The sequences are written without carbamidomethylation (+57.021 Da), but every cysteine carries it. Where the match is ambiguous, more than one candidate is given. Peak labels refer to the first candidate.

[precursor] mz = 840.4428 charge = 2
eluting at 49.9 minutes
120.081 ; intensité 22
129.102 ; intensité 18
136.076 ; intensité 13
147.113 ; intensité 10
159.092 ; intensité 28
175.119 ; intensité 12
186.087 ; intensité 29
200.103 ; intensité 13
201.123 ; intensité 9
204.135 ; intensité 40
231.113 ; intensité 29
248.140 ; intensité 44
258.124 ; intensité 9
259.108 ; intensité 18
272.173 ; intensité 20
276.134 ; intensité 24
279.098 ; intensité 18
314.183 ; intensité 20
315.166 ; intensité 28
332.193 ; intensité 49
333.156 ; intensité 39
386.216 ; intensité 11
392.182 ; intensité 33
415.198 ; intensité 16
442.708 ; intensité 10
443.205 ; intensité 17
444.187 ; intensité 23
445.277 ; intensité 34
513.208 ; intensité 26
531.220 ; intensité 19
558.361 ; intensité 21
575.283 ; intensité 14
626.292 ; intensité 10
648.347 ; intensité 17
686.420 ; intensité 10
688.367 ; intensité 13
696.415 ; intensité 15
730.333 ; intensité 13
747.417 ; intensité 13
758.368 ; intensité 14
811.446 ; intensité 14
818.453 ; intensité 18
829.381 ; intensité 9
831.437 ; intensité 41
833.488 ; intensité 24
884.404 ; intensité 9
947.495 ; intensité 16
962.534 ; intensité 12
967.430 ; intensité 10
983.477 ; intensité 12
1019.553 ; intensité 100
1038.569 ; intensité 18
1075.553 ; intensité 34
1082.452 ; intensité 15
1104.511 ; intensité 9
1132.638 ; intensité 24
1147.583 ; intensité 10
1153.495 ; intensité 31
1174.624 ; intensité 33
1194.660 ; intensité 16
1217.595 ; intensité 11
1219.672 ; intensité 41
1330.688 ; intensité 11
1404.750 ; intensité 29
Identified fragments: y1 (147.113); y2 (204.135); y3 (332.193); y4 (445.277); y5 (558.361); y6 (686.420); y7 (833.488); y8 (962.534); y9 (1019.553); y10 (1132.638); y11 (1219.672); y13 (1404.750); b2 (276.134); b3 (333.156); y1-18 (129.102); y3-18 (314.183); y3-17 (315.166); b2-18 (258.124); b2-17 (259.108); b4-18 (443.205); b4-17 (444.187); b5-17 (531.220); b8-18 (829.381); b10-18 (1104.511); b11-18 (1217.595); b12-18 (1330.688); a2 (248.140); parent-18^2 (831.437); GQ internal (186.087); SI internal (201.123); Imm-F (120.081)
Sequence: QFGQSIGEFQLIQGK (firm)
PTMs: none
Chemical formula: C76H118N20O23
Calculated mass: 1678.8679 Da
Share of listed intensity explained: 58%
Backbone bonds with an ion: 13 of 14
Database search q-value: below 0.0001
Stretches of unproven order: Q1-F2
Apparently also in the isolation window: YDLIVQEAVYVNPR [z=2] - y1 (175.119); y2 (272.173); b2 (279.098); y3 (386.216); b3 (392.182); y5 (648.347); y6 (747.417); y7 (818.453); y8 (947.495); y9 (1075.553); y10 (1174.624)

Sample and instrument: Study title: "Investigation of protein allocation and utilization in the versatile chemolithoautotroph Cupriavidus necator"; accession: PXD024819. The material is from Cupriavidus necator H16. Sample details: strain: H16 (DSM 428); genome: GCA_000009285.2; material: whole cells; setting: chemostat steady state; medium: minimal medium, ammonium limitation (fructose carbon source); dilution rate: 0.20 per hour. Proteins were digested with trypsin. The fragmentation method was HCD, and the measurements were made on Q Exactive HF.